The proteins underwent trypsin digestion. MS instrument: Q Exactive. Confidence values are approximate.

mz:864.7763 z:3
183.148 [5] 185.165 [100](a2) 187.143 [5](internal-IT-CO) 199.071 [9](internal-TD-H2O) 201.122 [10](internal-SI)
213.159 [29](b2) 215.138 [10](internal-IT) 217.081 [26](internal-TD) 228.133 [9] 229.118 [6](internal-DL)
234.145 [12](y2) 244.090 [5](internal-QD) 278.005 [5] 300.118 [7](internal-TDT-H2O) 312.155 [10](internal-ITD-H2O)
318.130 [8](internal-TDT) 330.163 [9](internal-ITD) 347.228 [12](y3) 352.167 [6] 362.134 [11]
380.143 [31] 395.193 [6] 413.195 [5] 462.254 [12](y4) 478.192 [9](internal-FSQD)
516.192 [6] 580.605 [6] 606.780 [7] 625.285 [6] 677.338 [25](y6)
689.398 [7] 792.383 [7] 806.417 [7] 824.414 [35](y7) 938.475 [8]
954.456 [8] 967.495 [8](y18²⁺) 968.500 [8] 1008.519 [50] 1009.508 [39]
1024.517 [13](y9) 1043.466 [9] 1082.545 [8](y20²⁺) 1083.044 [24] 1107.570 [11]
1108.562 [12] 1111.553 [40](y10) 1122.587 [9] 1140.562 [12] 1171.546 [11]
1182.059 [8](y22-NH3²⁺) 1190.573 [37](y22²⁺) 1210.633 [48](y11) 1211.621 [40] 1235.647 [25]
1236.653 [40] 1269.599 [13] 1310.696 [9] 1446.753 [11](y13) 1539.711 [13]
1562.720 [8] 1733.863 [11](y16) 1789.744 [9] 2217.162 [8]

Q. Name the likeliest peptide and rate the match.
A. VITDTESITADHVVSSIFSQDLSK (almost certain, 99%)

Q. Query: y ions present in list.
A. y2, y3, y4, y6, y7, y9, y10, y11, y13, y16, y18, y20 and y22.

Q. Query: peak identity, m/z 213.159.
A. The annotation at m/z 213.159 is b2, which stands for the first 2 residues (VI), charge 1+.

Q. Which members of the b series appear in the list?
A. b2.